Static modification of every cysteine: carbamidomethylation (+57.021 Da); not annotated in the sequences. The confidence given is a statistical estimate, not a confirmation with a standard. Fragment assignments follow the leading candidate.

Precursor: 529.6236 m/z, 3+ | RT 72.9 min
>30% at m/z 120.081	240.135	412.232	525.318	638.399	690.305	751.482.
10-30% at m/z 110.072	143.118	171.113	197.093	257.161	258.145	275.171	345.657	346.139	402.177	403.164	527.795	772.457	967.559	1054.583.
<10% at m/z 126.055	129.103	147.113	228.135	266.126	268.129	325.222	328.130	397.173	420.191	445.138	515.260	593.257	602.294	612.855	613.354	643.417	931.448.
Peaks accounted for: 120.081 Imm-F, 690.305 b7-NH3, 525.318 y4, 638.399 y5, 412.232 y3, 751.482 y6, 258.145 y2-NH3, 110.072 Imm-H, 257.161 y2-H2O, 527.795 y9++, 275.171 y2, 1054.583 y9, 402.177 b4-H2O, 403.164 b4-NH3, 171.113 int(GL), 143.118 int(GL-CO), 967.559 y8, 346.139 b3-NH3, 515.260 b5-H2O, 613.354 y11++ iso1, 266.126 int(HQ), 147.113 y1, 931.448 b9-H2O, 612.855 y11++, 129.103 y1-H2O, 602.294 b6-H2O, 420.191 b4
Proposed peptide: QSFGLSSELLLHQK, high, 99%
Modifications: none; Monoisotopic mass: 1585.8464 Da; Protein match: Zinc finger protein 629 (ZNF629, Q9UEG4); Protein's organism: Homo sapiens; Neutral mass: 1585.849 Da

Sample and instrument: The analysed material came from Homo sapiens. Digestion protease: trypsin. The method of fragmentation was HCD.